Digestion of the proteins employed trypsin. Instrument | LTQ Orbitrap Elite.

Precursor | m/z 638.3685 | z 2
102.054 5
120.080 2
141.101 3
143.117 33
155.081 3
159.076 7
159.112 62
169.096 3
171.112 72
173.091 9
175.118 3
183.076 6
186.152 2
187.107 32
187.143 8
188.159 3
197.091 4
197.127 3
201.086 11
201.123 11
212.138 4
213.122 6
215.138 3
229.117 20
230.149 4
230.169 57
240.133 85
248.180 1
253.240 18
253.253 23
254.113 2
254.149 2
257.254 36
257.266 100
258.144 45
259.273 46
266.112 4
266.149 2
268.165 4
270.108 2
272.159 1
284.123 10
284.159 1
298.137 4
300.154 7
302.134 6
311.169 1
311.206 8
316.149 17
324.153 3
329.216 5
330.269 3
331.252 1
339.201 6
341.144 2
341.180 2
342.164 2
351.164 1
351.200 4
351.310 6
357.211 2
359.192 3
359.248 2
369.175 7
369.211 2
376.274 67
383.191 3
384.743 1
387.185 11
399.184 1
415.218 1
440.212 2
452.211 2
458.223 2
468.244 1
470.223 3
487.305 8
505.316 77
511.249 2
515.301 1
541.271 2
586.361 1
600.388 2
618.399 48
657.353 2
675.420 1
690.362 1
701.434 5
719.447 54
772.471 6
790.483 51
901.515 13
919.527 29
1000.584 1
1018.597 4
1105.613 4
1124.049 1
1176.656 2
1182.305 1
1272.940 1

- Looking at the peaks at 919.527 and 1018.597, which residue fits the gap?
  The gap equals 99.070 and corresponds to valine (V), which has a residue mass of 99.068.

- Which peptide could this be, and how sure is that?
  VASVEATLEK(+229.16) (0.99)

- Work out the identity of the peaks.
  y1 (376.274); y2 (505.316); y3 (618.399); y4 (719.447); y5 (790.483); y6 (919.527); y7 (1018.597); y9 (1176.656); b2 (171.112); b3 (258.144); b4 (357.211); y1-NH3 (359.248); y2-H2O (487.305); y3-H2O (600.388); y4-H2O (701.434); y5-H2O (772.471); y6-H2O (901.515); y7-H2O (1000.584); b3-H2O (240.133); b4-H2O (339.201); b5-H2O (468.244); a2 (143.117); a3 (230.149); a4 (329.216); int AT-H2O (155.081); int AS (159.076); int SV-CO (159.112); int SV-H2O (169.096); int AT (173.091); int EA-H2O (183.076); int SV (187.107); int TL-CO (187.143); int TL-H2O (197.127); int EA (201.086); int VE-CO (201.123); int TL (215.138); int VE (229.117); int EAT-H2O (284.123); int SVE-H2O (298.137); int VEA (300.154); int EAT (302.134); int SVE (316.149); int ASVE (387.185); int EATL (415.218); imm(E) (102.054); intact tag (230.169)

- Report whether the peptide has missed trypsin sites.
  No missed cleavages.

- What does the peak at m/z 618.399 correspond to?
  The m/z 618.399 peak is y3, meaning the last 3 residues (LEK), charge 1+.

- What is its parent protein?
  Vitellinogen open beta-sheet domain-containing protein (MGAL_10B011716, A0A8B6HL13), residues 2493 to 2502; the same sequence is also encoded elsewhere (other genes: 1).